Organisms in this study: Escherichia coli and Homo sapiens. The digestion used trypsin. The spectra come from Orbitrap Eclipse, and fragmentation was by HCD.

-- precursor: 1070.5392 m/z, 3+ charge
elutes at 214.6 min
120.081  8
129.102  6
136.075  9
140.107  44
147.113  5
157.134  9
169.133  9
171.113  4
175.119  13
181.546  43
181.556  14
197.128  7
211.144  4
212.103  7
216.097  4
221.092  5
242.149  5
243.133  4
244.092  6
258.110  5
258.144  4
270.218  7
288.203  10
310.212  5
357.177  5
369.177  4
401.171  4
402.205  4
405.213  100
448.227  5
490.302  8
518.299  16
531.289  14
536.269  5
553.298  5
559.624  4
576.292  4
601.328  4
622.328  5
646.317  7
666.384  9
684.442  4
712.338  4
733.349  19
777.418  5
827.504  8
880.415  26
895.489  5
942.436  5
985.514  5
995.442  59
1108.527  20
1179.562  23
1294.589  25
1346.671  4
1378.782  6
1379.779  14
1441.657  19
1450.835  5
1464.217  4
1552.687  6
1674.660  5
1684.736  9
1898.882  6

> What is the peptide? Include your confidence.
GYK(prop)IPVIENLGATLDQFDAIDFSDNEIR
Posterior probability: 0.90

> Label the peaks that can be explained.
175.12  y1+ +R
288.20  y2+ +I
531.29  y4+ +NE
646.32  y5+ +D
733.35  y6+ +S
880.42  y7+ +F
995.44  y8+ +D
1108.53  y9+ +I
1179.56  y10+ +A
1294.59  y11+ +D
1441.66  y12+ +F
1684.74  y14+ +DQ
1898.88  y16+ +TL
1346.67  y24++
221.09  b2+ +GY
405.21  b3+ +K(prop)
518.30  b4+ +I
827.50  b7+ +PVI
1552.69  y13-NH3+
490.30  a4+
169.13  int. PV-CO
171.11  int. LG
197.13  int. PV
211.14  int. IP
216.10  int. EN-CO
242.15  int. LGA
243.13  int. IE
244.09  int. EN
310.21  int. IPV
357.18  int. IEN
553.30  int. PVIEN
666.38  int. PVIENL
120.08  immonium F
136.08  immonium Y